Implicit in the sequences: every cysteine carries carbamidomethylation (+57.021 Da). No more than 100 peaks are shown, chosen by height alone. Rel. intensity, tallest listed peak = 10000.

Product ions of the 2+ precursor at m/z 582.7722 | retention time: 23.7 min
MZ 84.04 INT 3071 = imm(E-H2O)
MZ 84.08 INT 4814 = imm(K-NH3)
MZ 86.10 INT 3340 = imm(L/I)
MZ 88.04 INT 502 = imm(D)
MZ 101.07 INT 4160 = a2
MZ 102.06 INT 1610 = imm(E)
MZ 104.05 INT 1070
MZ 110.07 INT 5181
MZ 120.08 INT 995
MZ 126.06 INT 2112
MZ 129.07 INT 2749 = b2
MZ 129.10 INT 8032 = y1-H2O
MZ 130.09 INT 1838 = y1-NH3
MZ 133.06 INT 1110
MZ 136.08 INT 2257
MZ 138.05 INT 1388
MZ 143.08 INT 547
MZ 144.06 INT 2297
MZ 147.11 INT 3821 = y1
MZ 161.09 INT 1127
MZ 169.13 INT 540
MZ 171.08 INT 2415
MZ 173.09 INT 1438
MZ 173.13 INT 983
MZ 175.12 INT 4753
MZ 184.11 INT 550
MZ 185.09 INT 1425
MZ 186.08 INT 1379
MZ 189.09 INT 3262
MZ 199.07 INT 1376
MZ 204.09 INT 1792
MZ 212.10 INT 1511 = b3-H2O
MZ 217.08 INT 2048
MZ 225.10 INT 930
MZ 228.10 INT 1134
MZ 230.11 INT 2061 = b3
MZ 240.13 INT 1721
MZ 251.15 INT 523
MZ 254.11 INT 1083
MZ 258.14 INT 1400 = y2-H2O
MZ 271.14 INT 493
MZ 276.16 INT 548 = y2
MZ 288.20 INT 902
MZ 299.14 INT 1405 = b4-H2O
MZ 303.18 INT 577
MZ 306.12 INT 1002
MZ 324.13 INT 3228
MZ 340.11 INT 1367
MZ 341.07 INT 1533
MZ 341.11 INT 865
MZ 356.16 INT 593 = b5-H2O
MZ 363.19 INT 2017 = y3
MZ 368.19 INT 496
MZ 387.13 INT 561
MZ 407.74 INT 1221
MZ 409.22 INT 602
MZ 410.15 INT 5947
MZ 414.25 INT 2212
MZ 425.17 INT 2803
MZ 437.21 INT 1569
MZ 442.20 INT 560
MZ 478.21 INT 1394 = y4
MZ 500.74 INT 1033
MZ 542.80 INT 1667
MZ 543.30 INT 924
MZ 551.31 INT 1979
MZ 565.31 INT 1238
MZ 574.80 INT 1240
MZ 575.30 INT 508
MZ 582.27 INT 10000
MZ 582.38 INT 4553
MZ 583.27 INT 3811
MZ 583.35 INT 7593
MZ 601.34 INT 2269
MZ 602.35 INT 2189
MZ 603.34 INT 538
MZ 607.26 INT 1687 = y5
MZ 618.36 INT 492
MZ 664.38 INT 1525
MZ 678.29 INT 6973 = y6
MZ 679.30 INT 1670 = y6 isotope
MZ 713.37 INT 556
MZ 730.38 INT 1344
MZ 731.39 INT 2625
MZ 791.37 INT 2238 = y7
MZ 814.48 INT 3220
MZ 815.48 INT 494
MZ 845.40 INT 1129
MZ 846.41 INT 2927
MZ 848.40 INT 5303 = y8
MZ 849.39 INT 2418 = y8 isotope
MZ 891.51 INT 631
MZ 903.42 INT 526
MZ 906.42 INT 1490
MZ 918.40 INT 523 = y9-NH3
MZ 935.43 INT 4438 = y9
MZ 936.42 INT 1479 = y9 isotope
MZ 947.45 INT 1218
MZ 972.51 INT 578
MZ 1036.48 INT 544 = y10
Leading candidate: GATSGLAEDSEK
Assignment confidence: almost certain
Modifications: none; Calculated monoisotopic mass: 1163.5306 Da; Precursor error: -0.7 ppm; Intensity explained: 36%; Bonds covered: 10 of 11; Species: Mus musculus; Residues the ladder does not order: G1-A2

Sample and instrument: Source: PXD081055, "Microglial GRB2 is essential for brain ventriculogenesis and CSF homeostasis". In terms of species, the sample is from Mus musculus. Sample conditions: material: whole brain; genotype: microglia-specific Grb2 knockout (Cx3cr1-Cre Grb2 fl/fl); health: hydrocephalus. Protein digestion was performed with trypsin. Data were collected with HCD fragmentation on Q Exactive Plus.